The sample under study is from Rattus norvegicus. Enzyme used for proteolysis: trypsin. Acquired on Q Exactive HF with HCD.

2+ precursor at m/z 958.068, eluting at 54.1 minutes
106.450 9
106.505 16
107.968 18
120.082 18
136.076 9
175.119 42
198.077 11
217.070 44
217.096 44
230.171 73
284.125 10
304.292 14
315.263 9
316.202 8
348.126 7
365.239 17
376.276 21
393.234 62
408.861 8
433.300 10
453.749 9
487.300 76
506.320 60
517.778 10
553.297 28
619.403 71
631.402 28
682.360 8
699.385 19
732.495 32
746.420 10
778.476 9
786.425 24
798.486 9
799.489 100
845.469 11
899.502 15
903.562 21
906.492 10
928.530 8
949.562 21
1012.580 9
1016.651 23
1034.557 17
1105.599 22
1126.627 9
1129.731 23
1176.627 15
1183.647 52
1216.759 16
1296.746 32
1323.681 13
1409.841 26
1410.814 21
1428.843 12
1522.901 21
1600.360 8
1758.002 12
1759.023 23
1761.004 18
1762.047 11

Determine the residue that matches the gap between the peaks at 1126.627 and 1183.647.
The difference is 57.020, which corresponds to glycine (G), residue mass 57.021.

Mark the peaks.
{"y_1 +R": 175.12, "y_4 +NVV": 487.30, "y_6 +PD": 699.39, "y_7 +S": 786.43, "y_8 +L": 899.50, "y_9 +L": 1012.58, "y_10 +N": 1126.63, "y_11 +G": 1183.65, "y_12 +L": 1296.75, "y_13 +L": 1409.84, "y_14 +L": 1522.90, "b_1 +(+229.16)-Y": 393.23, "b_2 +L": 506.32, "b_3 +L": 619.40, "b_4 +L": 732.50, "b_6 +GN": 903.56, "b_7 +L": 1016.65, "b_8 +L": 1129.73, "b_9 +S": 1216.76, "b_11 +PD": 1428.84, "y_6-17": 682.36, "b_11-18": 1410.81, "a_1": 365.24, "precursor-17(2+)": 949.56, "immonium Y": 136.08, "tag ion": 230.17}

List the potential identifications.
(+229.16)-YLLLGNLLSPDNVVR (near certain, 99%)

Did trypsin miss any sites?
No.

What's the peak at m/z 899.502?
The identity of the m/z 899.502 peak is y_8: the last 8 residues (LSPDNVVR), charge 1+.

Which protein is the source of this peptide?
Importin 5 (Ipo5, A0ABK0LAL4), residues 157 to 171.